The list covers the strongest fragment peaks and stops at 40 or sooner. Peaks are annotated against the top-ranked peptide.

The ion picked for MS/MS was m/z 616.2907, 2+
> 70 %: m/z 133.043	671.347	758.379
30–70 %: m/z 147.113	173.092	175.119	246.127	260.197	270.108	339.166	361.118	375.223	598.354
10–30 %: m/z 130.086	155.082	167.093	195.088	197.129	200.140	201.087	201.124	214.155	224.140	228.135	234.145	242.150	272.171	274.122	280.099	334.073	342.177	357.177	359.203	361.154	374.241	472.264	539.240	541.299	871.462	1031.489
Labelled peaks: Imm-C(cam) 133.04, a2 173.09, y1 175.12, b2 201.09, y3-NH3 342.18, y3 359.20, b3 361.12, C(cam)LS internal 361.15, y6 671.35, y7 758.38, y8 871.46, y9 1031.49
Potential peptides:
  AEC(cam)LSPSQPSR	99%
Mods: carbamidomethylation on C3
Calculated monoisotopic mass: 1230.5663 Da
Mass error: +0.5 ppm
Bond coverage: 6 of 10
Protein's organism: Equus caballus
Order not shown by the fragments: A1-E2, P6-Q8, P9-S10

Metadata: Sample: Equus caballus. Conditions of this sample: material: synovial fluid; health: osteoarthritis; extract: ProteoMiner low-abundance protein enrichment, on-bead tryptic digest. The digest was prepared with trypsin. The instrument in this experiment was Q Exactive.